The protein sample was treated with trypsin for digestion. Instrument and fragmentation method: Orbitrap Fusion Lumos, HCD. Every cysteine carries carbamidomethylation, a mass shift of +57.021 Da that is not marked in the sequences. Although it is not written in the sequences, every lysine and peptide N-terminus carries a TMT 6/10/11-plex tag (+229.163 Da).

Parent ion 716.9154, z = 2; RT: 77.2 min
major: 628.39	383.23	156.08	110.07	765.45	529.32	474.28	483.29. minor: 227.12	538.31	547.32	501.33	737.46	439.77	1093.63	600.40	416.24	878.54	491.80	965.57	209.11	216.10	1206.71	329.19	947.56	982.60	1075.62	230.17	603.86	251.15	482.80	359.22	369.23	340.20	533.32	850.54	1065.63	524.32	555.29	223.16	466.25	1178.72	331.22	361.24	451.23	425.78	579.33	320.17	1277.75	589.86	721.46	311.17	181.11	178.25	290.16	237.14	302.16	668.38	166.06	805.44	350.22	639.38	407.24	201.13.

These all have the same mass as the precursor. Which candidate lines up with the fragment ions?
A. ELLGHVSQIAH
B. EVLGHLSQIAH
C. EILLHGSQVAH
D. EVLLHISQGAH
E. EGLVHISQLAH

The answer is E, EGLVHISQLAH.

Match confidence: near certain, 99%
Peak labels: y1 at 156.08, y2 at 227.12, y3 at 340.20, y5 at 555.29, y6 at 668.38, y7 at 805.44, b1 at 359.22, b2 at 416.24, b3 at 529.32, b4 at 628.39, b5 at 765.45, b5^2+ at 383.23, b6 at 878.54, b6^2+ at 439.77, b7 at 965.57, b7^2+ at 483.29, b8 at 1093.63, b8^2+ at 547.32, b9 at 1206.71, b9^2+ at 603.86, b10 at 1277.75, b10^2+ at 639.38, y2-H2O at 209.11, y4-NH3 at 451.23, b7-H2O at 947.56, b7-H2O^2+ at 474.28, b8-H2O at 1075.62, b8-H2O^2+ at 538.31, a1 at 331.22, a3 at 501.33, a4 at 600.40, a5 at 737.46, a6 at 850.54, a8 at 1065.63, a9 at 1178.72, internal IS at 201.13, internal SQ at 216.10, internal HI-CO at 223.16, internal VH at 237.14, internal HI at 251.15, internal ISQ-H2O at 311.17, internal ISQ at 329.19, internal LVH at 350.22, internal GLVH at 407.24, internal HISQ at 466.25, immonium H at 110.07, intact tag at 230.17